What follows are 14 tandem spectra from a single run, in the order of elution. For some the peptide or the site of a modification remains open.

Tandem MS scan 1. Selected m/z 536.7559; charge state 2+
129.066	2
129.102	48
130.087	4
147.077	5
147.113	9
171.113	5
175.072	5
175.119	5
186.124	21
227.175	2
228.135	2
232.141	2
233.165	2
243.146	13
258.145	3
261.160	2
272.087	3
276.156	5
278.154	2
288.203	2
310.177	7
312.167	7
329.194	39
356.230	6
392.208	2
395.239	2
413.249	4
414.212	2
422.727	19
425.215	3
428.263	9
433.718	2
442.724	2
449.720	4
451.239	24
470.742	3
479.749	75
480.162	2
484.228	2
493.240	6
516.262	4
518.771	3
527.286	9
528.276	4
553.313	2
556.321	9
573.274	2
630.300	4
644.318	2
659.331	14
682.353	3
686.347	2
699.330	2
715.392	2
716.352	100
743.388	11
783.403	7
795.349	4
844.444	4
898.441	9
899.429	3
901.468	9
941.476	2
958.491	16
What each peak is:
- 147.113: y1 +K
- 278.154: y2 +M
- 425.215: y3 +F
- 553.313: y4 +K
- 682.353: y5 +E
- 783.403: y6 +T
- 392.208: y6(2+)
- 898.441: y7 +D
- 449.720: y7(2+)
- 493.240: y8(2+) +S
- 175.072: b2 +SS
- 795.349: b7
- 129.102: y1-18
- 130.087: y1-17
- 484.228: y8-18(2+)
- 272.087: b3-18
- 147.077: a2
Best match: SSDTEKFMK - 0.90
Theoretical neutral mass: 1071.4907 Da
Explained intensity: 20%
Protein's organism: Methanococcus maripaludis

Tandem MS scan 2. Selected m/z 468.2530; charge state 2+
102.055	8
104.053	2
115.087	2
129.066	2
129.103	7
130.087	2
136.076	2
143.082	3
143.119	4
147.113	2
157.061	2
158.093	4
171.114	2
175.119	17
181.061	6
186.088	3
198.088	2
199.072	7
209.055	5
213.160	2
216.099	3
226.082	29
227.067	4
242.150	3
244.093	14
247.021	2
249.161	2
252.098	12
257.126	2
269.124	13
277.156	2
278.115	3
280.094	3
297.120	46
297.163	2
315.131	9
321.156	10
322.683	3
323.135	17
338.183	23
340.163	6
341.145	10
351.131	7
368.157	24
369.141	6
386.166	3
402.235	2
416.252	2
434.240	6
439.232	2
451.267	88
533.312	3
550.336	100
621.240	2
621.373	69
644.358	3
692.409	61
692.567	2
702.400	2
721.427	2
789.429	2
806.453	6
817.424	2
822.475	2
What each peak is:
- 175.119: y1 +R
- 338.183: y2 +Y
- 451.267: y3 +L
- 550.336: y4 +V
- 621.373: y5 +A
- 692.409: y6 +A
- 806.453: y7 +N
- 244.093: b2 +EN
- 315.131: b3 +A
- 386.166: b4 +A
- 158.093: y1-17
- 321.156: y2-17
- 434.240: y3-17
- 533.312: y4-17
- 789.429: y7-17
- 226.082: b2-18
- 227.067: b2-17
- 297.120: b3-18
- 368.157: b4-18
- 369.141: b4-17
- 102.055: a1
- 216.099: a2
- 115.087: int AA-28
- 143.082: int AA
- 143.119: int AV-28
- 171.114: int AV
- 186.088: int NA
- 213.160: int VL
- 242.150: int AAV
- 249.161: int LY-28
- 257.126: int NAA
- 277.156: int LY
- 136.076: Y immonium
Best match: ENAAVLYR - 0.99
Theoretical neutral mass: 934.4872 Da
Explained intensity: 81%
Protein's organism: Methanococcus maripaludis

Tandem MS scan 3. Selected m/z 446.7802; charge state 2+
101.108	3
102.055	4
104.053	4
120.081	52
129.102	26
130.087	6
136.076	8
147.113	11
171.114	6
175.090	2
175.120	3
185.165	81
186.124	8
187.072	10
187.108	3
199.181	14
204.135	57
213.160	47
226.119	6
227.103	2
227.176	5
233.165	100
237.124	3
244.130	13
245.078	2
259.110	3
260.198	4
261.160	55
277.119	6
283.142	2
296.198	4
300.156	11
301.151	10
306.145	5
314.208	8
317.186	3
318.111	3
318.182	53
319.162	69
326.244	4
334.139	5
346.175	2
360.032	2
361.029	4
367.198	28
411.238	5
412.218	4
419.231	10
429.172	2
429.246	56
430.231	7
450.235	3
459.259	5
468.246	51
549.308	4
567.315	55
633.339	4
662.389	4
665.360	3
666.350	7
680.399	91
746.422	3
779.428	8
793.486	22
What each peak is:
- 147.113: y1 +K
- 204.135: y2 +G
- 367.198: y3 +Y
- 468.246: y4 +T
- 567.315: y5 +V
- 680.399: y6 +I
- 793.486: y7 +L
- 213.160: b2 +VL
- 326.244: b3 +I
- 129.102: y1-18
- 130.087: y1-17
- 186.124: y2-18
- 187.108: y2-17
- 450.235: y4-18
- 549.308: y5-18
- 662.389: y6-18
- 185.165: a2
- 199.181: int LI-28
- 227.176: int LI
- 296.198: int IVT-18
- 314.208: int IVT
- 101.108: K immonium
- 136.076: Y immonium
Best match: VLIVTYGK - 0.99
Theoretical neutral mass: 891.5430 Da
Explained intensity: 49%
Protein's organism: Methanococcus maripaludis

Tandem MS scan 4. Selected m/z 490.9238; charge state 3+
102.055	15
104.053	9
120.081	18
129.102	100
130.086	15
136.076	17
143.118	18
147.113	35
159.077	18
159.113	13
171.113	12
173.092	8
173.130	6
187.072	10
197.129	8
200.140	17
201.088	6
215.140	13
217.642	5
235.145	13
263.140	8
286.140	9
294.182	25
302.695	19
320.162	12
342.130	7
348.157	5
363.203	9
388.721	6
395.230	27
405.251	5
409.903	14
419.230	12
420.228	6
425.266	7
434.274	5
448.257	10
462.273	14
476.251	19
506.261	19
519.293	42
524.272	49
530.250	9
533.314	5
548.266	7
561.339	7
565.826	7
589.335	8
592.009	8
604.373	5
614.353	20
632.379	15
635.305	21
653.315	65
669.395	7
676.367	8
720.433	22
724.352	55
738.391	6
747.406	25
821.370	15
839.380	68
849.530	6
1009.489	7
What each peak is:
- 147.113: y1 +K
- 294.182: y2 +F
- 395.230: y3 +T
- 524.272: y4 +E
- 653.315: y5 +E
- 724.352: y6 +A
- 839.380: y7 +D
- 1009.489: y9 +GL
- 200.140: b2 +AK
- 363.203: b3 +Y
- 462.273: b4 +V
- 519.293: b5 +G
- 632.379: b6 +L
- 747.406: b7 +D
- 129.102: y1-18
- 130.086: y1-17
- 506.261: y4-18
- 635.305: y5-18
- 821.370: y7-18
- 530.250: b10-17(2+)
- 434.274: a4
- 143.118: int GL-28
- 159.077: int DA-28
- 171.113: int GL
- 173.092: int AE-28
- 187.072: int DA
- 201.088: int AE
- 235.145: int YV-28
- 263.140: int YV
- 286.140: int GLD
- 320.162: int YVG
- 448.257: int KYVG
- 102.055: E immonium
- 120.081: F immonium
- 136.076: Y immonium
Best match: AKYVGLDAEETFK - 0.99
Theoretical neutral mass: 1469.7402 Da
Explained intensity: 75%
Protein's organism: Methanococcus maripaludis

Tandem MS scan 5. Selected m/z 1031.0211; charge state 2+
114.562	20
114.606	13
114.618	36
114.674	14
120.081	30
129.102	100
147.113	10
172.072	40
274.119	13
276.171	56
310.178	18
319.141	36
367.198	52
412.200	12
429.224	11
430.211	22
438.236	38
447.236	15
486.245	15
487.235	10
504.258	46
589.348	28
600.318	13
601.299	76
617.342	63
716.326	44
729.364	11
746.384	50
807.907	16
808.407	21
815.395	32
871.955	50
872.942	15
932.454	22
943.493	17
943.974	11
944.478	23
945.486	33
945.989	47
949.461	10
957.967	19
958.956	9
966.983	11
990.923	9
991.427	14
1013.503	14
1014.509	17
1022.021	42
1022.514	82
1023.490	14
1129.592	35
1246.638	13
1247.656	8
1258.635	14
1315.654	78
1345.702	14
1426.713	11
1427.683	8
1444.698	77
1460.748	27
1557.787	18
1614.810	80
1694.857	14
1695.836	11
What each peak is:
- 147.113: y1 +K
- 310.178: y2 +Y
- 367.198: y3 +G
- 438.236: y4 +A
- 601.299: y5 +Y
- 716.326: y6 +D
- 815.395: y7 +V
- 943.493: y8 +K
- 1129.592: y10 +VS
- 1258.635: y11 +E
- 1315.654: y12 +G
- 1444.698: y13 +E
- 1557.787: y14 +I
- 1614.810: y15 +G
- 807.907: y15(2+)
- 871.955: y16(2+) +K
- 945.486: y17(2+) +F
- 172.072: b2 +GN
- 319.141: b3 +F
- 447.236: b4 +K
- 504.258: b5 +G
- 617.342: b6 +I
- 746.384: b7 +E
- 932.454: b9 +GE
- 1246.638: b12 +VSK
- 1345.702: b13 +V
- 1460.748: b14 +D
- 1694.857: b16 +YA
- 957.967: b18(2+) +GY
- 129.102: y1-18
- 1427.683: y13-17
- 429.224: b4-18
- 430.211: b4-17
- 486.245: b5-18
- 487.235: b5-17
- 600.318: b6-17
- 729.364: b7-17
- 1013.503: b10-18
- 949.461: b18-17(2+)
- 589.348: a6
- 1022.021: prec-18(2+)
- 1022.514: prec-17(2+)
- 276.171: int FK
- 120.081: F immonium
- 808.407: y15(2+) iso1
- 945.989: y17(2+) iso1
- 1014.509: b10-18 iso1
Best match: GNFKGIEGEVSKVDYAGYK - 0.99
Theoretical neutral mass: 2060.0215 Da
Explained intensity: 87%
Protein's organism: Methanococcus maripaludis

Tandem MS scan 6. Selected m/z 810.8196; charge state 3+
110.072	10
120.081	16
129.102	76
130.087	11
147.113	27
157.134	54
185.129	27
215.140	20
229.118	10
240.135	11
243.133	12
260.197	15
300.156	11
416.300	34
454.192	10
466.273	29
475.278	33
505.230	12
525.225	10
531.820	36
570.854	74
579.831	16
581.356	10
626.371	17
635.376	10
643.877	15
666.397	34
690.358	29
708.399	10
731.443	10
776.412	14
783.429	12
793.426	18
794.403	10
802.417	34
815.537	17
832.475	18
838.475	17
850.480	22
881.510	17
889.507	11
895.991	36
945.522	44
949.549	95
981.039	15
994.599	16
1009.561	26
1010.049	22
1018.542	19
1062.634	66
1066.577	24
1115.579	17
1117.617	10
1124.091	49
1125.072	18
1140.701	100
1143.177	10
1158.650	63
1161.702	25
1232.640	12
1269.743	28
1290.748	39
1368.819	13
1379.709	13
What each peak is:
- 147.113: y1 +K
- 260.197: y2 +L
- 815.537: y7
- 1140.701: y10 +PDI
- 570.854: y10(2+)
- 1269.743: y11 +E
- 635.376: y11(2+)
- 1368.819: y12 +V
- 185.129: b2 +LA
- 666.397: b6
- 850.480: b8 +PS
- 949.549: b9 +V
- 475.278: b9(2+)
- 1062.634: b10 +L
- 531.820: b10(2+)
- 1161.702: b11 +V
- 581.356: b11(2+)
- 1290.748: b12 +E
- 129.102: y1-18
- 130.087: y1-17
- 626.371: y11-18(2+)
- 832.475: b8-18
- 466.273: b9-18(2+)
- 157.134: a2
- 229.118: int VE
- 300.156: int DIA
Best match: LAIRPDPSVLVEPDIAKDKILK - 0.90
Theoretical neutral mass: 2429.4257 Da
Explained intensity: 55%
Protein's organism: Methanococcus maripaludis

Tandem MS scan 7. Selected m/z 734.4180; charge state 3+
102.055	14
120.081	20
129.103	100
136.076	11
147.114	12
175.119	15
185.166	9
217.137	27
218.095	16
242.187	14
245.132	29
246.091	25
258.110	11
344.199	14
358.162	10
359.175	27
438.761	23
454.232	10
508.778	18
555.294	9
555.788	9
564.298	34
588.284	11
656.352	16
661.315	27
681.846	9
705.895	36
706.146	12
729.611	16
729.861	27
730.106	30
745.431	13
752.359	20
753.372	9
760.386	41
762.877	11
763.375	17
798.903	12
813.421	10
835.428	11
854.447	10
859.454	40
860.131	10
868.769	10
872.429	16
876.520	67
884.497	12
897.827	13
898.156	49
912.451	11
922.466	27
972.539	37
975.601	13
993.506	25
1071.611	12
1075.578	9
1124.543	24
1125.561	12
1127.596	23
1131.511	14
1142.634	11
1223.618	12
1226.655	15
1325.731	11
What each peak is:
- 876.520: y7
- 438.761: y7(2+)
- 975.601: y8 +V
- 258.110: b2 +EQ
- 884.497: b7
- 1127.596: b9 +NE
- 564.298: b9(2+)
- 1226.655: b10 +V
- 1325.731: b11 +V
- 242.187: y2-18
- 656.352: b5-18
- 555.294: b9-18(2+)
- 555.788: b9-17(2+)
- 102.055: a1
- 454.232: int PINE
- 745.431: int PYIKDK
- 120.081: F immonium
- 136.076: Y immonium
Best match: EQFRIPINEVVPYIKDKL - 0.90
Theoretical neutral mass: 2200.2256 Da
Explained intensity: 26%
Protein's organism: Methanococcus maripaludis
Probably mixed in: NMITGASQADAAVLVVNVDDAK, charge 3, m/z 734.71; its peaks: y1 147.114, b2 246.091, b3 359.175, b6 588.284, y6 661.315, y7 760.386, y8 859.454, y9 972.539, y10 1071.611, b12 1131.511

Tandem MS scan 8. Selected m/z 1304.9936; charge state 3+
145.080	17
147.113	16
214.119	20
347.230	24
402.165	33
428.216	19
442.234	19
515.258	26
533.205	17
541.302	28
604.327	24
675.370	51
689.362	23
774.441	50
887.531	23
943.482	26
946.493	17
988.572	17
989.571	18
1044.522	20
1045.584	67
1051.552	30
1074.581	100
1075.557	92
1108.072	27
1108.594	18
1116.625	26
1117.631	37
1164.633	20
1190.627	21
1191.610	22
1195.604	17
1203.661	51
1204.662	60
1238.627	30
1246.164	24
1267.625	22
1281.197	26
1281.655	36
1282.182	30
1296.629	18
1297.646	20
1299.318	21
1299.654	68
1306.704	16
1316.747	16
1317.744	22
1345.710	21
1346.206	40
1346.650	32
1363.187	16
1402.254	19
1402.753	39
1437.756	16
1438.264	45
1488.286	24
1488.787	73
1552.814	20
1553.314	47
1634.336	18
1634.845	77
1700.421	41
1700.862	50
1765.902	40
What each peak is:
- 147.113: y1 +K
- 347.230: y3 +LS
- 943.482: y16(2+)
- 1281.197: y22(2+)
- 1345.710: y23(2+) +E
- 1402.254: y24(2+) +L
- 1437.756: y25(2+) +A
- 1488.286: y26(2+) +T
- 1552.814: y27(2+) +E
- 1634.336: y28(2+) +Y
- 1299.318: prec-17(3+)
- 1299.654: prec-17(3+) iso1
- 1346.206: y23(2+) iso1
- 1402.753: y24(2+) iso1
- 1438.264: y25(2+) iso1
- 1488.787: y26(2+) iso1
- 1553.314: y27(2+) iso1
Best match: ISENAMYETALEAYILSKPDEKDREDVLNEVLSK - 0.90
Theoretical neutral mass: 3911.9350 Da
Explained intensity: 27%
Protein's organism: Methanococcus maripaludis

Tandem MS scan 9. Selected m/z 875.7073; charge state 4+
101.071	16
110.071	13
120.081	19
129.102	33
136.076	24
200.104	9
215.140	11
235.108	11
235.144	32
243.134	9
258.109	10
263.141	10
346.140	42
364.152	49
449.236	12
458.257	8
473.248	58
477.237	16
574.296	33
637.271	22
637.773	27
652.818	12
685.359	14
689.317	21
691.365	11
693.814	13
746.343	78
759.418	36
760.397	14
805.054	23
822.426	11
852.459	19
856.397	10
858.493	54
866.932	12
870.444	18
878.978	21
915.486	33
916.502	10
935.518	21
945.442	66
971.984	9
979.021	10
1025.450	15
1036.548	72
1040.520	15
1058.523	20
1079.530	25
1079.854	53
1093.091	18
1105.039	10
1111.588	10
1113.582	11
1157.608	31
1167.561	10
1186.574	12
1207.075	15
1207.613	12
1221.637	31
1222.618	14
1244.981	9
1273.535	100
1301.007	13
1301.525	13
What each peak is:
- 473.248: y4
- 574.296: y5 +T
- 689.317: y6 +D
- 746.343: y7 +G
- 945.442: y9 +AQ
- 1058.523: y10 +L
- 1186.574: y11 +Q
- 759.418: b7
- 858.493: b8 +V
- 458.257: b9(2+) +G
- 822.426: b17(2+)
- 878.978: b18(2+) +L
- 935.518: b19(2+) +I
- 979.021: b20(2+) +S
- 1036.548: b21(2+) +D
- 691.365: b21(3+)
- 1093.091: b22(2+) +I
- 1157.608: b23(2+) +E
- 1221.637: b24(2+) +Q
- 852.459: b25(3+) +L
- 856.397: y8-18
- 1040.520: y10-18
- 870.444: b18-17(2+)
- 200.104: int AQ
- 215.140: int EI-28
- 243.134: int EI
- 258.109: int EQ
- 101.071: Q immonium
- 120.081: F immonium
Best match: RGEIFGVVGPTGSGKSNLISDIEQLAQGDTPSNR - 0.90
Theoretical neutral mass: 3498.7703 Da
Explained intensity: 50%
Protein's organism: Methanococcus maripaludis

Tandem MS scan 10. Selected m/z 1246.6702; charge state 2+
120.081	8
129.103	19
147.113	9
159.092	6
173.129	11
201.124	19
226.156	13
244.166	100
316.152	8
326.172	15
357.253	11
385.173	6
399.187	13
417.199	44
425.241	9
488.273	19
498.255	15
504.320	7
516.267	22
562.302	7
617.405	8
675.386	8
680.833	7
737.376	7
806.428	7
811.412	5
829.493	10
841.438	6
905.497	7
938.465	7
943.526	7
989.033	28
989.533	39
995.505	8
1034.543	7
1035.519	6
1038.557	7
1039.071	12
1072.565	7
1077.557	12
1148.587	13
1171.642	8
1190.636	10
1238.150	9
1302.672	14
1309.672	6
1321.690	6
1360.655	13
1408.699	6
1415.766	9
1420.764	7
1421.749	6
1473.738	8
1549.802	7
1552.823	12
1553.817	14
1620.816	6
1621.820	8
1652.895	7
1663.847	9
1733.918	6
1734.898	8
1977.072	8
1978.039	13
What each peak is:
- 147.113: y1 +K
- 244.166: y2 +P
- 357.253: y3 +I
- 504.320: y4 +F
- 617.405: y5 +L
- 829.493: y7 +PD
- 943.526: y8 +N
- 1072.565: y9 +E
- 1171.642: y10 +V
- 1302.672: y11 +M
- 1415.766: y12 +L
- 1552.823: y13 +H
- 1977.072: y17
- 989.033: y17(2+)
- 1038.557: y18(2+) +V
- 201.124: b2 +SI
- 417.199: b4 +TD
- 516.267: b5 +V
- 841.438: b8 +PID
- 1077.557: b10 +VH
- 1190.636: b11 +L
- 1321.690: b12 +M
- 1420.764: b13 +V
- 1549.802: b14 +E
- 1663.847: b15 +N
- 938.465: b17(2+) +PD
- 129.103: y1-18
- 226.156: y2-18
- 399.187: b4-18
- 498.255: b5-18
- 173.129: a2
- 488.273: a5
- 1238.150: prec-17(2+)
- 316.152: int TDV
- 326.172: int PID
- 425.241: int DVPI
- 562.302: int PIDVH
- 675.386: int PIDVHL
- 120.081: F immonium
- 989.533: y17(2+) iso1
- 1553.817: y13 iso1
Best match: SITDVPIDVHLMVENPDLFIPK - 0.99
Theoretical neutral mass: 2491.3032 Da
Explained intensity: 77%
Protein's organism: Methanococcus maripaludis

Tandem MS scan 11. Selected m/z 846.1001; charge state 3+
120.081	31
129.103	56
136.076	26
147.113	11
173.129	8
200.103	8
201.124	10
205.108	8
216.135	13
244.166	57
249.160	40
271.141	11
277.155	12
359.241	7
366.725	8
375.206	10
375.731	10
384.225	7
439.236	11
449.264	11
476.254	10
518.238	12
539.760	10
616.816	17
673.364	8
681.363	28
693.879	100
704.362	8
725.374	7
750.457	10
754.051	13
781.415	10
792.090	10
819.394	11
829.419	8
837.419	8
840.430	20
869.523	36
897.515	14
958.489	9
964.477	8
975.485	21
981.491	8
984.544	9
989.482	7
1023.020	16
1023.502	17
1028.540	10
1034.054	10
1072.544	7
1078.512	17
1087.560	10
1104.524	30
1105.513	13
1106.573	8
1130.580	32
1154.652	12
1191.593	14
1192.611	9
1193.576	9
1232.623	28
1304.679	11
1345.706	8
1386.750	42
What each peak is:
- 147.113: y1 +K
- 244.166: y2 +P
- 375.206: y3 +M
- 476.254: y4 +T
- 704.362: y6 +EV
- 819.394: y7 +D
- 975.485: y9 +GV
- 1104.524: y10 +E
- 1232.623: y11 +K
- 616.816: y11(2+)
- 1345.706: y12 +I
- 673.364: y12(2+)
- 958.489: y17(2+)
- 1023.020: y18(2+) +E
- 1130.580: y20(2+) +SK
- 754.051: y20(3+)
- 277.155: b2 +YL
- 964.477: b8
- 1078.512: b9 +N
- 539.760: b9(2+)
- 1191.593: b10 +L
- 1304.679: b11 +I
- 781.415: b13(2+) +KE
- 981.491: b17(2+)
- 129.103: y1-18
- 1072.544: b19-18(2+)
- 249.160: a2
- 840.430: prec-17(3+)
- 173.129: int LS-28
- 201.124: int LS
- 216.135: int SK
- 136.076: Y immonium
Best match: YLSKEDVENLIKEGVDEVTMPK - 0.99
Theoretical neutral mass: 2535.2778 Da
Explained intensity: 53%
Protein's organism: Methanococcus maripaludis

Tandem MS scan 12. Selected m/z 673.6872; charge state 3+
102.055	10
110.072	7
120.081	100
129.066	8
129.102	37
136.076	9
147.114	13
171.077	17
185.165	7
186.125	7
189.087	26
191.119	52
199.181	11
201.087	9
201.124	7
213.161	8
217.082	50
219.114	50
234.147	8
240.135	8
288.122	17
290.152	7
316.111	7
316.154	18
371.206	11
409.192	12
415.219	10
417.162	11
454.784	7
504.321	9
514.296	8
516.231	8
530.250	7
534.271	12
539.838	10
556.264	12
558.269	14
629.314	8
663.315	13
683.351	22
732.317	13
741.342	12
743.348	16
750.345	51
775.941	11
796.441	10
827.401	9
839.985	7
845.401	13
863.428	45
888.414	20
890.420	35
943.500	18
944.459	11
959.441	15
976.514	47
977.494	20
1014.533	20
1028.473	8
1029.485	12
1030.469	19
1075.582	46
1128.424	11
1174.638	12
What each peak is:
- 147.114: y1 +K
- 234.147: y2 +S
- 371.206: y3 +H
- 534.271: y4 +Y
- 663.315: y5 +E
- 750.345: y6 +S
- 863.428: y7 +I
- 976.514: y8 +L
- 1075.582: y9 +V
- 1174.638: y10 +V
- 217.082: b2 +TD
- 288.122: b3 +A
- 417.162: b4 +E
- 530.250: b5 +L
- 732.317: b7 +SD
- 845.401: b8 +L
- 944.459: b9 +V
- 129.102: y1-18
- 189.087: a2
- 316.154: int LSD
- 415.219: int SDLV
- 102.055: E immonium
- 110.072: H immonium
- 136.076: Y immonium
Best match: TDAELSDLVVLISEYHSK - 0.99
Theoretical neutral mass: 2018.0208 Da
Explained intensity: 43%
Protein's organism: Methanococcus maripaludis

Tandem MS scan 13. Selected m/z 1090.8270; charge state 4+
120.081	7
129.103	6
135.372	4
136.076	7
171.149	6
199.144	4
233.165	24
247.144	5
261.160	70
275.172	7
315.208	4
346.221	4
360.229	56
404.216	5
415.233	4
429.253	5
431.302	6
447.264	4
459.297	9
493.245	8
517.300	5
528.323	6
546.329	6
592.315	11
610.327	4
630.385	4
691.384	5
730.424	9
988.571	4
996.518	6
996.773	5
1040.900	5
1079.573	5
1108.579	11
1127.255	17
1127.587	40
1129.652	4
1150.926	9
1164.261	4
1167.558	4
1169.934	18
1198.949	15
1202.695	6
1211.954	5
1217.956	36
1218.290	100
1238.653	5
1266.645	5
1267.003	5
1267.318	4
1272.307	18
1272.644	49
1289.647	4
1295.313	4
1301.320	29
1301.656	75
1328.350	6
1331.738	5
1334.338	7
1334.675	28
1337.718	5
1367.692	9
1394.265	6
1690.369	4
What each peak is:
- 275.172: y2 +QK
- 404.216: y3 +E
- 517.300: y4 +L
- 630.385: y5 +L
- 988.571: y8 +TEK
- 1202.695: y10 +IT
- 1331.738: y11 +E
- 730.424: y12(2+) +K
- 1129.652: y19(2+)
- 1337.718: y23(2+)
- 1394.265: y24(2+) +I
- 1040.900: y27(3+) +AFD
- 1690.369: y30(2+) +GSD
- 1127.255: y30(3+)
- 1150.926: y31(3+) +A
- 1169.934: y32(3+) +G
- 1198.949: y33(3+) +S
- 1217.956: y34(3+) +G
- 1272.307: y35(3+) +Y
- 1301.320: y36(3+) +S
- 1334.338: y37(3+) +V
- 261.160: b2 +IF
- 360.229: b3 +V
- 459.297: b4 +V
- 546.329: b5 +S
- 129.103: y1-18
- 528.323: b5-18
- 691.384: b6-18
- 233.165: a2
- 431.302: a4
- 171.149: int VV-28
- 199.144: int VV
- 247.144: int FV
- 120.081: F immonium
- 136.076: Y immonium
- 1127.587: y30(3+) iso1
- 1218.290: y34(3+) iso1
- 1272.644: y35(3+) iso1
- 1301.656: y36(3+) iso1
- 1334.675: y37(3+) iso1
Best match: IFVVSYGSGAGSDAFDITVTDRISEVVDKEITTEKLLEQK - 0.99
Theoretical neutral mass: 4359.2373 Da
Explained intensity: 85%
Protein's organism: Methanococcus maripaludis

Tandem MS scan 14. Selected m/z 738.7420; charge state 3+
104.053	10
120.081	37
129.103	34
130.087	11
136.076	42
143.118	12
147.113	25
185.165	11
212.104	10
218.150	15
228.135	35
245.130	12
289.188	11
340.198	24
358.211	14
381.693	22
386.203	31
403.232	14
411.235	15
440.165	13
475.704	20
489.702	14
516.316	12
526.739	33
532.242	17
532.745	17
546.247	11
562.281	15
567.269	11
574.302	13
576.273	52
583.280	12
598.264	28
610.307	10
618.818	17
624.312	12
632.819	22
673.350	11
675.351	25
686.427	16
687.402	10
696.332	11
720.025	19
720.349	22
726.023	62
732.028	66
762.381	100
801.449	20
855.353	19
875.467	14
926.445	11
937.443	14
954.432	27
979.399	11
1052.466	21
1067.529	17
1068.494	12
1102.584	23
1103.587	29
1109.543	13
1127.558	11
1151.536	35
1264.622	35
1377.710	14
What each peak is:
- 147.113: y1 +K
- 762.381: y7
- 381.693: y7(2+)
- 875.467: y8 +L
- 228.135: b2 +LN
- 129.103: y1-18
- 130.087: y1-17
- 104.053: M immonium
- 120.081: F immonium
Best match: LNIPFIVVTGGPMLPGEFQGK - 0.60

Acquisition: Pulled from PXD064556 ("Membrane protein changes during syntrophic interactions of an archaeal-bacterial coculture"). The study's record names Nitratidesulfovibrio vulgaris str. Hildenborough and Methanococcus maripaludis S2. The study examines how membrane proteins change when the methanogenic archaeon Methanococcus maripaludis grows in syntrophic coculture with the bacterium Desulfovibrio vulgaris. Monocultures of each partner and cocultures were grown anaerobically in CCMA medium to stationary phase, in 5 biological replicates each, and analysed by label-free proteomics. Sample conditions: treatment: monoculture; material: whole cells; medium: CCMA medium, anaerobic, 37 °C; time: stationary phase. Digested with trypsin. Tandem mass spectra were obtained on Orbitrap Exploris 480 by means of HCD fragmentation.